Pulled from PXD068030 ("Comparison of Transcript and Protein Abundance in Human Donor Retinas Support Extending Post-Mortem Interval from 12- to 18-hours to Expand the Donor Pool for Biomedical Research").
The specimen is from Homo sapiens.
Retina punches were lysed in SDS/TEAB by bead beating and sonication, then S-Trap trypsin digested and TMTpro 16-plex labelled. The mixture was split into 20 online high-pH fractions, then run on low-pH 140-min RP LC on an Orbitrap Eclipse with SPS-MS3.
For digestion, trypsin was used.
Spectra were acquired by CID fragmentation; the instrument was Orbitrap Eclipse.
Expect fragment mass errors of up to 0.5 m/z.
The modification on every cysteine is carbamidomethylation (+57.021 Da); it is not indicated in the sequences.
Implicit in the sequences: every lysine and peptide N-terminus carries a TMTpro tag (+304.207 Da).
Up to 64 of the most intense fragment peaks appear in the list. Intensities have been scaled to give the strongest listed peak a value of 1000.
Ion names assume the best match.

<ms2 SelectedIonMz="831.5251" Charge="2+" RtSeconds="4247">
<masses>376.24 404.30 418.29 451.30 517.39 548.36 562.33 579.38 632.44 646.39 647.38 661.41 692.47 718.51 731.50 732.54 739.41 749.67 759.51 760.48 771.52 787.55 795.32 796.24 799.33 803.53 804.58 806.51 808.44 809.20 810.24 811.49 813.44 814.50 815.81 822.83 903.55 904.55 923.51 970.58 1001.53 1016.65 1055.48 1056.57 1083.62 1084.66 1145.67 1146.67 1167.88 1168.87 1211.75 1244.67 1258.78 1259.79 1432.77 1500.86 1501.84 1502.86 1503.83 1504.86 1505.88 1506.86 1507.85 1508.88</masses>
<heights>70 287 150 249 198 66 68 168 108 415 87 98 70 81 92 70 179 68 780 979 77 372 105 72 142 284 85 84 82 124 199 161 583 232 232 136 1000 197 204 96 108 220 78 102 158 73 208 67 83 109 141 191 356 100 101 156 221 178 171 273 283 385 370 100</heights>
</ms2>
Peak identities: y1 451.30; y2 579.38; y3 692.47; y4 806.51; y5 903.55; y6 1016.65; y7 1145.67; y8 1258.78; b1 404.30; b2 517.39; b3 646.39; b4 759.51; b6 970.58; b7 1083.62; b8 1211.75; y2-NH3 562.33; a1 376.24; a4 731.50; b3 isotope 647.38; y5 isotope 904.55; b7 isotope 1084.66; y7 isotope 1146.67; y8 isotope 1259.79
Rank 1: VIELPNIQK - confident
Modified residues: only the fixed ones
Formula: C64[13C]14H134N14[15N]4O20
Theoretical neutral mass: 1661.0373 Da
Error: -1.0 ppm
Bond coverage: 8 of 8
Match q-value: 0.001
Source protein: Ubiquitin carboxyl-terminal hydrolase 11 (USP11, P51784)
Position in protein: 183-191
Precursor neutral mass: 1661.036 Da
Stretches of unproven order: none